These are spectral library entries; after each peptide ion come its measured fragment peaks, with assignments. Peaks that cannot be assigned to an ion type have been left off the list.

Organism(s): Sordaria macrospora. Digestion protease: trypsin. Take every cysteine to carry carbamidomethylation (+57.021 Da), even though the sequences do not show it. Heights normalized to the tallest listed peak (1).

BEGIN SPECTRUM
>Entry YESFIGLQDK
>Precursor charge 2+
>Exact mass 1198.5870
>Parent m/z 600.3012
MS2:
  84.044: 0.01 imm. E-H2O
  84.081: 0.01 imm. K-NH3
  86.097: 0.08 imm. L/I
  101.071: 0.03 imm. Q
  102.055: 0.04 imm. E
  120.081: 0.03 imm. F
  129.102: 0.02 y1-H2O
  130.087: 0.01 y1-NH3
  136.076: 1.00 imm. Y
  147.113: 0.04 y1
  171.112: 0.03 internal IG
  207.113: 0.05 internal SF-CO
  235.108: 0.08 internal SF
  244.093: 0.03 internal QD
  262.140: 0.07 y2
  265.118: 0.78 a2
  293.113: 0.41 b2
  299.170: 0.02 internal GLQ
  348.191: 0.01 internal SFI
  362.135: 0.10 b3-H2O
  372.188: 0.08 y3-H2O
  373.172: 0.11 y3-NH3
  380.145: 0.09 b3
  390.196: 0.12 y3
  405.210: 0.04 internal SFIG
  414.196: 0.03 internal GLQD
  503.281: 0.06 y4
  509.198: 0.02 b4-H2O
  560.304: 0.42 y5
  673.390: 0.21 y6
  820.449: 0.05 y7
  890.470: 0.04 y8-NH3
  907.491: 0.19 y8
  1019.515: 0.05 y9-NH3
  1036.523: 0.02 y9
END SPECTRUM
Estimated confidence: 99%

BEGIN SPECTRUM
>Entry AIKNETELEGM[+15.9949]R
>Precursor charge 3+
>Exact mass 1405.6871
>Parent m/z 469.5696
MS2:
  157.134: 1.00 a2
  158.092: 0.07 y1-NH3
  175.119: 0.15 y1
  185.128: 0.20 b2
  203.101: 0.46 internal ET-CO
  213.088: 0.03 internal ET-H2O
  231.097: 0.04 internal ET
  244.093: 0.08 internal NE
  311.154: 0.06 y5++
  315.177: 0.60 y3-CH4SO
  320.177: 0.05 b6-H2O++
  372.185: 0.08 internal KNE
  379.176: 0.68 y3
  384.698: 0.03 b7-H2O++
  417.196: 0.07 y7-H2O++
  427.267: 0.04 b4
  444.220: 0.85 y4-CH4SO
  473.236: 0.09 internal KNET
  474.182: 0.03 internal NETE
  490.206: 0.10 y4-H2O
  508.218: 0.94 y4
  556.307: 0.10 b5
  557.305: 0.72 y5-CH4SO
  621.302: 0.59 y5
  639.344: 0.09 b6-H2O
  657.352: 0.12 b6
  668.339: 0.14 y11++
  686.346: 0.23 y6-CH4SO
  732.332: 0.09 y6-H2O
  750.347: 0.22 y6
  768.381: 0.09 b7-H2O
  769.371: 0.08 b7-NH3
  786.397: 0.37 b7
  851.391: 0.04 y7
  1030.477: 0.09 y9-CH4SO
  1094.473: 0.10 y9
  1222.566: 0.17 y10
END SPECTRUM
Estimated confidence: 99%

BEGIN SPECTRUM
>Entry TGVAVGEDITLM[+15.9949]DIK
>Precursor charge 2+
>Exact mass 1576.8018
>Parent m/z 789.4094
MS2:
  129.102: 0.37 y1-H2O
  147.112: 0.14 y1
  159.076: 0.29 b2
  228.134: 0.09 internal GVA
  240.134: 0.28 b3-H2O
  258.145: 1.00 b3
  260.197: 0.15 y2
  301.185: 0.13 a4
  311.171: 0.42 b4-H2O
  329.181: 0.95 b4
  736.389: 0.15 y6
  1150.561: 0.35 y10
  1249.626: 0.28 y11
END SPECTRUM
Estimated confidence: 99%

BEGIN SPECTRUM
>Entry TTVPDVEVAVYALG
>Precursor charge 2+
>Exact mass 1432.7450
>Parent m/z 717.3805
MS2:
  136.076: 1.00 imm. Y
  157.134: 0.12 internal AL-CO
  175.108: 0.05 a2
  185.092: 0.37 b2-H2O
  185.128: 0.11 internal AL
  189.123: 0.42 y2
  203.102: 0.18 b2
  207.113: 0.07 internal YA-CO
  213.087: 0.07 internal PD
  235.108: 0.15 internal YA
  260.162: 0.02 y3
  263.141: 0.05 internal VY
  270.182: 0.02 internal VAV
  284.160: 0.44 b3-H2O
  302.172: 0.03 b3
  312.154: 0.14 internal VPD
  334.175: 0.10 internal AVY
  348.191: 0.03 internal YAL
  399.223: 0.05 b4
  405.214: 0.05 y4-H2O
  413.203: 0.03 internal TVPD
  441.197: 0.24 internal PDVE
  540.266: 0.24 internal PDVEV
  595.311: 0.04 b6-H2O
  611.304: 0.33 internal PDVEVA
  613.322: 0.02 b6
  724.350: 0.05 b7-H2O
  742.356: 0.06 b7
  823.417: 0.08 b8-H2O
  841.424: 0.07 b8
  894.457: 0.29 b9-H2O
  912.469: 0.20 b9
  993.527: 0.29 b10-H2O
  1011.533: 0.12 b10
END SPECTRUM
Estimated confidence: 99%

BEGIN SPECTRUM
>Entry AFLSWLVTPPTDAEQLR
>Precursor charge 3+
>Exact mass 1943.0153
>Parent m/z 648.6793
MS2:
  171.112: 0.06 internal TP-CO
  175.118: 0.05 y1
  191.117: 0.23 a2
  199.108: 0.05 internal TP
  201.123: 0.03 internal LS
  219.112: 0.21 b2
  272.175: 0.04 internal WL-CO
  274.118: 0.09 internal SW
  296.161: 0.01 internal TPP
  300.170: 0.03 internal WL
  314.208: 0.02 internal LVT
  332.196: 0.04 b3
  369.191: 0.07 internal LSW-H2O
  387.204: 0.12 internal LSW
  401.218: 0.04 b4-H2O
  411.188: 0.02 internal PPTD
  416.259: 0.04 y3
  545.306: 0.03 y4
  587.294: 0.07 b5-H2O
  616.339: 0.20 y5
  718.383: 0.02 b6
  731.365: 0.13 y6
  832.416: 0.15 y7
  911.450: 0.06 y8-H2O
  929.469: 0.61 y8
  1008.500: 0.19 y9-H2O
  1026.519: 1.00 y9
  1109.565: 0.02 y10-H2O
  1110.538: 0.01 y10-NH3
  1127.565: 0.09 y10
  1208.622: 0.02 y11-H2O
  1226.635: 0.03 y11
END SPECTRUM
Estimated confidence: 99%